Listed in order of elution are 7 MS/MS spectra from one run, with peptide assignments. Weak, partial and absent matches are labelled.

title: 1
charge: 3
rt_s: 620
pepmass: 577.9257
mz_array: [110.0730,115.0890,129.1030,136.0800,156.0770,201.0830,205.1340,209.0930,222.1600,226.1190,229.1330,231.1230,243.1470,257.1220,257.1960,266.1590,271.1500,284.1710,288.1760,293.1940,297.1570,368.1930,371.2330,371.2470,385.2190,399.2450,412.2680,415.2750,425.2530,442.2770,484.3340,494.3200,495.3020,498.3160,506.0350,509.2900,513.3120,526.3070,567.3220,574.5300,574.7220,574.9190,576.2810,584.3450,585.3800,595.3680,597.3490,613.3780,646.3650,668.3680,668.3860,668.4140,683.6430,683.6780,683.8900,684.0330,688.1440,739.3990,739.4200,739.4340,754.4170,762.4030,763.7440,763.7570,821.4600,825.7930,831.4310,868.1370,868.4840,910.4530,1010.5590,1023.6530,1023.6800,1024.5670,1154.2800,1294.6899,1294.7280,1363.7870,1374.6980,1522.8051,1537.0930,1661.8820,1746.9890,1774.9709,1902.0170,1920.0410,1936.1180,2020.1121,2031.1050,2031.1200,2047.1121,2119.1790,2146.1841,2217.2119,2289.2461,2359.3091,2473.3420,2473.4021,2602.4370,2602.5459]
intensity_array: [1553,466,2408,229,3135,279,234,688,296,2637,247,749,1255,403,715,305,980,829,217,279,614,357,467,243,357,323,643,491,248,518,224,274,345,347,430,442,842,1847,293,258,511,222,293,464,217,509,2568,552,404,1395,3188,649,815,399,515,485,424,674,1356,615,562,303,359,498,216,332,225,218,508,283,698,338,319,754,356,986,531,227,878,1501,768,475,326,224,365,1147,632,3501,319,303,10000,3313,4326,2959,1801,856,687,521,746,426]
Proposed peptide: no confident match

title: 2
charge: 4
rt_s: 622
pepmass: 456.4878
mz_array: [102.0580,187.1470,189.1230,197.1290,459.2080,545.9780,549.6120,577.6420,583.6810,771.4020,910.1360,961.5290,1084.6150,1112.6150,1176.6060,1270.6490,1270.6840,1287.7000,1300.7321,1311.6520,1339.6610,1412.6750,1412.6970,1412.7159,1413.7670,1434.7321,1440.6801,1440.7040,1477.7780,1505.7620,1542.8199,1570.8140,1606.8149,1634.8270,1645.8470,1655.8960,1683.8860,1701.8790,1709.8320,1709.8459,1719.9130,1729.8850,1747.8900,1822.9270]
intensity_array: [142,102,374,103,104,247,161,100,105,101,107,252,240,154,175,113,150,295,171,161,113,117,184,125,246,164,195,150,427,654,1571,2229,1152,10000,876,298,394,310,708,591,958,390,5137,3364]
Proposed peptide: LTEDRRAFAARM[Oxidation]AEIG, probability 0.90
Mods: oxidation on M12 | Protein: Multifunctional protein CAD (CAD, P27708)
Ions assigned:
m/z 187.1470: a(2)
m/z 189.1230: y(2)
m/z 197.1290: b(2)-H2O
m/z 459.2080: b(4)
m/z 771.4020: b(6)
m/z 1270.6490: b(11)-NH3
m/z 1287.7000: b(11)
m/z 1434.7321: b(12)
m/z 1505.7620: b(13)
m/z 1570.8140: b(14)-CH4SO
m/z 1606.8149: a(14)
m/z 1634.8270: b(14)
m/z 1645.8470: y(15)-CH4SO
m/z 1683.8860: b(15)-CH4SO
m/z 1709.8320: y(15)
m/z 1729.8850: b(15)-H2O
m/z 1747.8900: b(15)
m/z 1822.9270: precursor

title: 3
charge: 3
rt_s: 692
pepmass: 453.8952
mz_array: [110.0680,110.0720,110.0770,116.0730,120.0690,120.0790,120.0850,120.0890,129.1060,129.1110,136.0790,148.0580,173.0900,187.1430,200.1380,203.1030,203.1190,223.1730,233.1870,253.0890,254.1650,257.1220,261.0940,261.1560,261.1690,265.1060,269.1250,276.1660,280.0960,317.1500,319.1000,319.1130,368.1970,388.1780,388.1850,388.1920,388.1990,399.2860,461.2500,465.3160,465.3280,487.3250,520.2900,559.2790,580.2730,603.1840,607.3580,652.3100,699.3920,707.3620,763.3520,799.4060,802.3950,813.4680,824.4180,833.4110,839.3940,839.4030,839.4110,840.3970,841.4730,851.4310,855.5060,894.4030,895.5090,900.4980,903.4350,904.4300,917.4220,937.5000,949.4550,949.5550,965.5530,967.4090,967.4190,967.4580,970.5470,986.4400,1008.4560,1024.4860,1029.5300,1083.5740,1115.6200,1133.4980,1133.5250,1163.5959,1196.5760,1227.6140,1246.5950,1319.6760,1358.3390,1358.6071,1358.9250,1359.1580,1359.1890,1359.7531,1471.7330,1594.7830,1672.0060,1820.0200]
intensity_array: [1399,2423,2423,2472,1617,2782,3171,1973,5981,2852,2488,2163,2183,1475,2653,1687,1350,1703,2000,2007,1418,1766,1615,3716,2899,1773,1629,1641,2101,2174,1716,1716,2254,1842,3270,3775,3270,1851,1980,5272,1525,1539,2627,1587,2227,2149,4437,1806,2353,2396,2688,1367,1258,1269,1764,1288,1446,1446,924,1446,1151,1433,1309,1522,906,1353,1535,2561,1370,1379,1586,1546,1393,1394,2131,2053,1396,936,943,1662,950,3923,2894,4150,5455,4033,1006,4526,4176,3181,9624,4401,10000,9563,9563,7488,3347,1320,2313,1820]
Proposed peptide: LGGDLASINNKEE, probability 0.30
Ions assigned:
m/z 148.0580: y(1)
m/z 200.1380: a(3)
m/z 203.1030: y(3)++
m/z 317.1500: y(5)++
m/z 388.1780: y(3)-NH3
m/z 824.4180: b(9)-NH3
m/z 833.4110: y(7)
m/z 904.4300: y(8)
m/z 1083.5740: b(11)
m/z 1246.5950: y(12)

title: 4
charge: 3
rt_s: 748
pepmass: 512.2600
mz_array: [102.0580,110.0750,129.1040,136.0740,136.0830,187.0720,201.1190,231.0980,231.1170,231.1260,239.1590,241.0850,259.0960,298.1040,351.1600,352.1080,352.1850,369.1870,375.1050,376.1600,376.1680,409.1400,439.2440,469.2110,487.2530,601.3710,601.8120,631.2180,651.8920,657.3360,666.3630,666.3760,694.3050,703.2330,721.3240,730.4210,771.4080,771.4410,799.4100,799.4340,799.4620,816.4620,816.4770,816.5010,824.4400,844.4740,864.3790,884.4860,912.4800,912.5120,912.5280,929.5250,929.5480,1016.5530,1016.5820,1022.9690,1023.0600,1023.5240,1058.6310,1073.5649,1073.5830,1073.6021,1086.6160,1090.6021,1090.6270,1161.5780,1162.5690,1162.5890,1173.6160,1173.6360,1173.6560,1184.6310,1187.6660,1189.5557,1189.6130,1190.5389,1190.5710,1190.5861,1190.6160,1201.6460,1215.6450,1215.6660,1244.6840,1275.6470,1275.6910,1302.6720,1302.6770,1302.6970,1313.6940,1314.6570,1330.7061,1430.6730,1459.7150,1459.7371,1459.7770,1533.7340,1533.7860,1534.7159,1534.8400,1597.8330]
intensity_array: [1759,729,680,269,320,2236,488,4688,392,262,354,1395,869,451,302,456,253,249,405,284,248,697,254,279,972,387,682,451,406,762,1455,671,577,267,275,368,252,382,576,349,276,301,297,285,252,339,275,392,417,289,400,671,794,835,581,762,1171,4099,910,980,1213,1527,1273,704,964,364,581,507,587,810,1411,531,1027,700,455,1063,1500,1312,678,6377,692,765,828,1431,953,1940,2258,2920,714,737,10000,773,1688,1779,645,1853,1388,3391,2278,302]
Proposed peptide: DFRGARILSGQEEG, probability 0.55
Ions assigned:
m/z 187.0720: y(2)-H2O
m/z 352.1850: b(6)++
m/z 657.3360: b(12)-NH3++
m/z 799.4100: b(7)-NH3
m/z 816.4620: b(7)
m/z 912.5120: b(8)-NH3
m/z 929.5250: b(8)
m/z 1016.5530: b(9)
m/z 1073.5830: b(10)
m/z 1173.6560: a(11)
m/z 1184.6310: b(11)-NH3
m/z 1201.6460: b(11)
m/z 1302.6970: a(12)
m/z 1330.7061: b(12)
m/z 1459.7371: b(13)

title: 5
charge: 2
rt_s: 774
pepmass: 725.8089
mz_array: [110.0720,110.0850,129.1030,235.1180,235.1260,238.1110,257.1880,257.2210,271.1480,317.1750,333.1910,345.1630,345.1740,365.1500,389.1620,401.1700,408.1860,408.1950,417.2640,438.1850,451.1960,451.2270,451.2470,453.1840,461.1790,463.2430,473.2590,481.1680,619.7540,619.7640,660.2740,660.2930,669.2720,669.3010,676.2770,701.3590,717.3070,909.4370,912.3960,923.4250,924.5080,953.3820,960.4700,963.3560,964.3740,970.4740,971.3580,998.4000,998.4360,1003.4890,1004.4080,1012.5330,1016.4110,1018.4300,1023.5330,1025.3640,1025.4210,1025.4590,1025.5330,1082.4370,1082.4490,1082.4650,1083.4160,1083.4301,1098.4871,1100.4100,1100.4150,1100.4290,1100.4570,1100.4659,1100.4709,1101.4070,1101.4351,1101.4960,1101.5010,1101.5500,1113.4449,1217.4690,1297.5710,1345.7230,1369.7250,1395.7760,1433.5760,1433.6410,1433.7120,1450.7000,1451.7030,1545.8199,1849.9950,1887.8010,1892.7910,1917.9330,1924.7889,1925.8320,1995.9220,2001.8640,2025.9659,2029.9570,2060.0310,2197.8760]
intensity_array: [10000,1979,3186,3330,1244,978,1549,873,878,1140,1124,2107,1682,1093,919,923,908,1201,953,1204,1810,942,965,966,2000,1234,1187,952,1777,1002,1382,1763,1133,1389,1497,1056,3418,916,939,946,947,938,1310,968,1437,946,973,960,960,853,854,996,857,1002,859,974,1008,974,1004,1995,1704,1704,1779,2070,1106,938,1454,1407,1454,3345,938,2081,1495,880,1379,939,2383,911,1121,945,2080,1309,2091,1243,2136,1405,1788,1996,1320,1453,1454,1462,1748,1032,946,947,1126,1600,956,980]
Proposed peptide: no reliable match

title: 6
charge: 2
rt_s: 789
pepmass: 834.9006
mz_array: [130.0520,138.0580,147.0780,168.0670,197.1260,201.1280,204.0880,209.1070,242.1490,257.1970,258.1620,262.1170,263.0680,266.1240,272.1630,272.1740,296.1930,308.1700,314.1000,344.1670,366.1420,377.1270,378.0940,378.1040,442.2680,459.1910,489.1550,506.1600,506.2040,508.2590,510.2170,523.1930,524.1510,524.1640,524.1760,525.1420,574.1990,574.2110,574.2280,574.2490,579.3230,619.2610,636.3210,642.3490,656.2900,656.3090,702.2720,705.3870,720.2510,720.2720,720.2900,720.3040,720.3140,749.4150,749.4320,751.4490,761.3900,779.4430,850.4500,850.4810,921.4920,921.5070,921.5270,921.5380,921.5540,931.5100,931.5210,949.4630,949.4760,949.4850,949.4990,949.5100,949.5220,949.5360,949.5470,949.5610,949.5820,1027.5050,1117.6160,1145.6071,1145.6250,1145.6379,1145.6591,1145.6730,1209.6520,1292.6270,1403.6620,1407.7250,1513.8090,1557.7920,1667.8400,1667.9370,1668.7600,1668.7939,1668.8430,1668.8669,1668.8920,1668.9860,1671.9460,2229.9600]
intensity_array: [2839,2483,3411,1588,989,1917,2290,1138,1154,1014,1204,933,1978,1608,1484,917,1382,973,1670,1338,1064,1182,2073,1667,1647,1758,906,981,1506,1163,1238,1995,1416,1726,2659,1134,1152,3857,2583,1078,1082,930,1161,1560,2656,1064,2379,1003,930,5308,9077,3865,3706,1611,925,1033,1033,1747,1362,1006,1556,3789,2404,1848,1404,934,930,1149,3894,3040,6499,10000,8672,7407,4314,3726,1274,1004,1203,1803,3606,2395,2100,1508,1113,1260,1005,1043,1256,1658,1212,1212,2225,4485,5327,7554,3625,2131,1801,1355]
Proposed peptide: VTIQEAHGLPVM[Oxidation]DDQ, probability 0.90
Mods: oxidation on M12 | Protein: Synaptotagmin-11 (SYT11, Q9BT88)
Ions assigned:
m/z 130.0520: y(1)-NH3
m/z 147.0780: y(1)
m/z 296.1930: b(3)-H2O
m/z 377.1270: y(3)
m/z 442.2680: b(4)
m/z 506.1600: y(4)-H2O
m/z 524.1640: y(4)
m/z 642.3490: b(6)
m/z 656.2900: y(6)-CH4SO
m/z 702.2720: y(6)-H2O
m/z 720.2900: y(6)
m/z 761.3900: b(7)-H2O
m/z 931.5100: b(9)-H2O
m/z 949.5100: b(9)
m/z 1145.6250: b(11)
m/z 1668.7939: precursor

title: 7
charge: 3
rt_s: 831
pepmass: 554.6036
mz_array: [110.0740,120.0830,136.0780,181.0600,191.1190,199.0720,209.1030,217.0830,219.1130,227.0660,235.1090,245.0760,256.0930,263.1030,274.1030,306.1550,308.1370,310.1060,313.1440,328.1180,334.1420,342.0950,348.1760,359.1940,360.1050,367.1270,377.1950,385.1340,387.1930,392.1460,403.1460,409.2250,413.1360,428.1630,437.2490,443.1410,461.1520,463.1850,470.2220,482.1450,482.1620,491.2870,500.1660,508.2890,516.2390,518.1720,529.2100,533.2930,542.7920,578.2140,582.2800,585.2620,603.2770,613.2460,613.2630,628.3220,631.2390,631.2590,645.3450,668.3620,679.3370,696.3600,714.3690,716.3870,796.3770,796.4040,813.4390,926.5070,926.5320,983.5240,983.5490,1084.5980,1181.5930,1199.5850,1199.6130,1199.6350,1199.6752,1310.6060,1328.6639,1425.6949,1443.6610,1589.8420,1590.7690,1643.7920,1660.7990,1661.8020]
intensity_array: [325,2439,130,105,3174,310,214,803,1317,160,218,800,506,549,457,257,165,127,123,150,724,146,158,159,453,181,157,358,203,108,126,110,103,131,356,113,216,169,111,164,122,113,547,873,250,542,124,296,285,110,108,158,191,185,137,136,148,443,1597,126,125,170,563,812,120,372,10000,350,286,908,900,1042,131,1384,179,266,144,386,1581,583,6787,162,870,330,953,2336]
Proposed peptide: AFDEDTGLPAHARYV, probability 0.99
Mods: none | Protein: Desmoglein-2 (DSG2, Q14126)
Ions assigned:
m/z 110.0740: imm(H)
m/z 120.0830: imm(F)
m/z 136.0780: imm(Y)
m/z 191.1190: a(2)
m/z 199.0720: int DT-H2O
m/z 209.1030: int AH
m/z 217.0830: int DT
m/z 219.1130: b(2)
m/z 227.0660: int DE-H2O
m/z 235.1090: int FD-CO
m/z 245.0760: int DE
m/z 256.0930: int DTG-H2O
m/z 263.1030: int FD
m/z 274.1030: int DTG
m/z 306.1550: int PAH
m/z 334.1420: b(3)
m/z 342.0950: int DED-H2O
m/z 360.1050: int DED
m/z 377.1950: int PAHA
m/z 392.1460: int FDE
m/z 403.1460: int EDTG
m/z 437.2490: y(3)
m/z 461.1520: int DEDT
m/z 463.1850: b(4)
m/z 508.2890: y(4)
m/z 533.2930: int PAHAR
m/z 542.7920: y(10)++
m/z 578.2140: b(5)
m/z 628.3220: y(5)-NH3
m/z 645.3450: y(5)
m/z 696.3600: int PAHARY
m/z 716.3870: y(6)
m/z 796.4040: y(7)-NH3
m/z 813.4390: y(7)
m/z 926.5320: y(8)
m/z 983.5490: y(9)
m/z 1084.5980: y(10)
m/z 1181.5930: y(11)-H2O
m/z 1199.6130: y(11)
m/z 1328.6639: y(12)
m/z 1425.6949: y(13)-H2O
m/z 1443.6610: y(13)
m/z 1590.7690: y(14)
m/z 1661.8020: precursor

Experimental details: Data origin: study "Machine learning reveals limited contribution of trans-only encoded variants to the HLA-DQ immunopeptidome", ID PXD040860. organism=Homo sapiens. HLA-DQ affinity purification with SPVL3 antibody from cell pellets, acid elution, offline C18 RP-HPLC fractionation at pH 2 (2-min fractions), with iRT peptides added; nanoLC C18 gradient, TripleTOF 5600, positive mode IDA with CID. Experimental condition: run type: fraction series; strain: IHW09090; material: HLA-homozygous B lymphoblastoid cells; medium: RPMI with 15% fetal bovine serum and sodium pyruvate; extract: HLA-DQ-bound peptides (SPVL3 antibody affinity eluate); fraction: RP-HPLC fraction 20. Digestion: none; peptides measured without protease treatment. What were the spectra measured on? TripleTOF 5600.